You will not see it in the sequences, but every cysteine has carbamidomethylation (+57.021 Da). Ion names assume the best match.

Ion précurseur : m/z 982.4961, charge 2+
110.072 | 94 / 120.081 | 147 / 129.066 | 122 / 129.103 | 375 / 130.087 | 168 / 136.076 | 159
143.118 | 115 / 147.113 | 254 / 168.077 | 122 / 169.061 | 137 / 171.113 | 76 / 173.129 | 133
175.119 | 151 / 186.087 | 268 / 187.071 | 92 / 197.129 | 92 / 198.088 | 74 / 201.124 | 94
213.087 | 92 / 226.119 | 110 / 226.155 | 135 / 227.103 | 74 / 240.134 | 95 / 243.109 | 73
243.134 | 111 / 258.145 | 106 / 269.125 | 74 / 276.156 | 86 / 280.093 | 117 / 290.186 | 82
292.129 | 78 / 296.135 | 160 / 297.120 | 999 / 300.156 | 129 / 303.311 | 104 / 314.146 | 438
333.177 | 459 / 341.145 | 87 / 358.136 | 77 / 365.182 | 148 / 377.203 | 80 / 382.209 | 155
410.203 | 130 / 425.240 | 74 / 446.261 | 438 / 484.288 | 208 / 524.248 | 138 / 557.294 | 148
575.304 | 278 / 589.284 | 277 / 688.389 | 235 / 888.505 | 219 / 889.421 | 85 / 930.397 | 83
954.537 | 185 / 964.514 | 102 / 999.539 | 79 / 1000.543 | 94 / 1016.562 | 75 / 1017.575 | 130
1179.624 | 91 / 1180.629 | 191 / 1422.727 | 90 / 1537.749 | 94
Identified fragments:
| m/z | ion |
|---|---|
| 147.113 | y1+ +K |
| 276.156 | y2+ +E |
| 333.177 | y3+ +G |
| 446.261 | y4+ +L |
| 575.304 | y5+ +E |
| 688.389 | y6+ +L |
| 888.505 | y8+ +SL |
| 1016.562 | y9+ +Q |
| 1179.624 | y10+ +Y |
| 1537.749 | y13+ +DDQ |
| 186.087 | b2+ +QG |
| 314.146 | b3+ +Q |
| 129.103 | y1-H2O+ |
| 130.087 | y1-NH3+ |
| 258.145 | y2-H2O+ |
| 557.294 | y5-H2O+ |
| 999.539 | y9-NH3+ |
| 168.077 | b2-H2O+ |
| 169.061 | b2-NH3+ |
| 296.135 | b3-H2O+ |
| 297.120 | b3-NH3+ |
| 410.203 | b4-NH3+ |
| 524.248 | b5-H2O+ |
| 930.397 | b8-H2O+ |
| 143.118 | LG-CO internal |
| 171.113 | LG internal |
| 173.129 | SL-CO internal |
| 187.071 | GE internal |
| 201.124 | SL internal |
| 243.134 | LE internal |
| 292.129 | QY internal |
| 300.156 | ELG internal |
| 136.076 | imm Y |
| 1000.543 | y9-NH3+ isotope |
Sequence: QGQIDDQYQSLLELGEK - fairly confident
Calculated mass: 1962.9535 Da
Explained intensity: 65%
Backbone bonds with an ion: 12 of 16
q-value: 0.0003
Taxon: Mus musculus
Order taken from the database: Q1-G2, D5-Q7, S10-L11

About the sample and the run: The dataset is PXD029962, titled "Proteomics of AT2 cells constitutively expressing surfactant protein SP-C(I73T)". The biological source of the sample is Mus musculus. Digested with trypsin. Instrument = Q Exactive HF; fragmentation = HCD.